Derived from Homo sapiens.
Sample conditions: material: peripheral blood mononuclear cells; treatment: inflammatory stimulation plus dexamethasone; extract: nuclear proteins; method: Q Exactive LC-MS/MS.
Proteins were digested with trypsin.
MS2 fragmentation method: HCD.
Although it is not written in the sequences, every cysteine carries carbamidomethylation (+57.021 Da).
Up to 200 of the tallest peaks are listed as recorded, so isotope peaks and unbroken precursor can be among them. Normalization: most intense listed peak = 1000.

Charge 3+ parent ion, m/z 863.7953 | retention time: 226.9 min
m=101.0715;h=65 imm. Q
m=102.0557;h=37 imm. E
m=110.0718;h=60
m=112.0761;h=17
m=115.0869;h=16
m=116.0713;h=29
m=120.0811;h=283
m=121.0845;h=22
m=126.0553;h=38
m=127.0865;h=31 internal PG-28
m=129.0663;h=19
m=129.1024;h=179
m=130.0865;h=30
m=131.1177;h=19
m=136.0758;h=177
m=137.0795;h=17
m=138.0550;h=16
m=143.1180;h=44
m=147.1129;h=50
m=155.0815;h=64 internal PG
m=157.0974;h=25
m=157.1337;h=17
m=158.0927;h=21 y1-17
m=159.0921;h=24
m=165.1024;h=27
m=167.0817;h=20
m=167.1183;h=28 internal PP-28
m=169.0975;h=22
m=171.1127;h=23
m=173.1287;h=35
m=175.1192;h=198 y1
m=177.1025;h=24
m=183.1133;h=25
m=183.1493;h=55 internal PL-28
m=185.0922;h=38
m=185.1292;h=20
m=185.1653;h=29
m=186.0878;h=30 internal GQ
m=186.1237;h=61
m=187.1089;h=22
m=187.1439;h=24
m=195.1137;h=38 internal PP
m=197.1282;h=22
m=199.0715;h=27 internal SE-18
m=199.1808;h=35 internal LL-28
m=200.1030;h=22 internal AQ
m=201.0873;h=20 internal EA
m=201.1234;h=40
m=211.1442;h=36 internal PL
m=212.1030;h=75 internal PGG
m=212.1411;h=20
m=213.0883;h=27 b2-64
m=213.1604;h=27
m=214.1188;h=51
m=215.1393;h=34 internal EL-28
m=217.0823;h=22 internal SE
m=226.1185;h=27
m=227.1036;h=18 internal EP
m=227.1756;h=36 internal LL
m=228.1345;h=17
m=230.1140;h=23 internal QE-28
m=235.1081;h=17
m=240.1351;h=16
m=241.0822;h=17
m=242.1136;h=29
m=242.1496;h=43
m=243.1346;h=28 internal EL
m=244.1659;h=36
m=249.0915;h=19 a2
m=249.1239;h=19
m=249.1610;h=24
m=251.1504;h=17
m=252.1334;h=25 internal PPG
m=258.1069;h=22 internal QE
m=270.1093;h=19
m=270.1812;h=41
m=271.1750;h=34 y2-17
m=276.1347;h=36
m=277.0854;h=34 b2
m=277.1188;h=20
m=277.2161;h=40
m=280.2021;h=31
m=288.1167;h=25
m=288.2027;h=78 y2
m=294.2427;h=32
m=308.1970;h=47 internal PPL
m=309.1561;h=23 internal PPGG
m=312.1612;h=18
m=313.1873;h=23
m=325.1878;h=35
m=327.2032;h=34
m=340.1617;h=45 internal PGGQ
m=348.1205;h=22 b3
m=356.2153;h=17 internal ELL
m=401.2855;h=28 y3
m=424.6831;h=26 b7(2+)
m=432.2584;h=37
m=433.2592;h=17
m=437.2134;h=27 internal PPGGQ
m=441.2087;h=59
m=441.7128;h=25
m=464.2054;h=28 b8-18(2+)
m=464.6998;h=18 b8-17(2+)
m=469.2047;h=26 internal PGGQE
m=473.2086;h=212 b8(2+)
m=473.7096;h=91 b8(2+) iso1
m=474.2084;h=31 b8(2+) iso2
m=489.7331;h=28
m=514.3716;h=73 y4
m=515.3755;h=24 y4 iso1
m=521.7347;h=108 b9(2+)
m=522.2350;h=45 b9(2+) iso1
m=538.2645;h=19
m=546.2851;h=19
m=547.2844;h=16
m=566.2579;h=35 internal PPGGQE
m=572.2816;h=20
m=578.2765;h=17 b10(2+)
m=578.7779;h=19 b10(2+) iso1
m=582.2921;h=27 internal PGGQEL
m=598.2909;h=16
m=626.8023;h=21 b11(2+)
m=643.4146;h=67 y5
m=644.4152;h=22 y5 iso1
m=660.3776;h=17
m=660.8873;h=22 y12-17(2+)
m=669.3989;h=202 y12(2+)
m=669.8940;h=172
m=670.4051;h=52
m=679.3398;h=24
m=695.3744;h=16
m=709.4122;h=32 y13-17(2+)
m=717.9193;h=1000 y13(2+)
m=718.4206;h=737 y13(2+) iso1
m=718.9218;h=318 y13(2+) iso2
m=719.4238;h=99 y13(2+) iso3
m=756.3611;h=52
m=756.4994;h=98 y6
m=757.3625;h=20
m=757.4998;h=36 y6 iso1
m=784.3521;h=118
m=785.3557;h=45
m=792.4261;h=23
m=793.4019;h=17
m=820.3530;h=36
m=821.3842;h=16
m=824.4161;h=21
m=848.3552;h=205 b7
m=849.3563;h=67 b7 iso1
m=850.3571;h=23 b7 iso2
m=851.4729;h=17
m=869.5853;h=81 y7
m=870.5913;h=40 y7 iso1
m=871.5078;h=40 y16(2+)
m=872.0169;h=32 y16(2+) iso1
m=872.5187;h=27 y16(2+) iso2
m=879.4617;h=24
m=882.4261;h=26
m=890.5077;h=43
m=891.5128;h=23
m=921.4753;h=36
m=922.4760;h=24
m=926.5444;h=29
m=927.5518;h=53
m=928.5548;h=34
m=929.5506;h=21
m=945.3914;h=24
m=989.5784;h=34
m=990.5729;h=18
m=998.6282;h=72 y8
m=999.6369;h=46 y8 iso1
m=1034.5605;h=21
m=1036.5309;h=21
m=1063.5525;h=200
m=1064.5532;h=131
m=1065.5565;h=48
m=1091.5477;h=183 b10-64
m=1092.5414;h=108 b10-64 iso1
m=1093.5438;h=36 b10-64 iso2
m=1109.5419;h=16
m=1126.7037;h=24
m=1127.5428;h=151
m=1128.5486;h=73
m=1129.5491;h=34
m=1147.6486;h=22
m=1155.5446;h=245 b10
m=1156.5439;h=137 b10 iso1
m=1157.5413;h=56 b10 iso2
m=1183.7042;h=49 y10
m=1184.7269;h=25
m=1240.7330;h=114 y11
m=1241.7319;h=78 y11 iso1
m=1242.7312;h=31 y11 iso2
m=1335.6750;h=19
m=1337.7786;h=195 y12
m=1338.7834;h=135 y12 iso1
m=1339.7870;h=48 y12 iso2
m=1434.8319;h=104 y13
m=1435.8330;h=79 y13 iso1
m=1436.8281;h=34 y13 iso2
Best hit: M(ox)EAQRSEPPLPPGGQELLELLLR
Assignment confidence: high, 99%
Mods: oxidation on M1; Chemical formula: C113H189N31O36S; Monoisotopic mass: 2588.3632 Da; Matched intensity: 62%; Order not fixed by the main ion series: M1-E2, Q4-E7, G14-Q15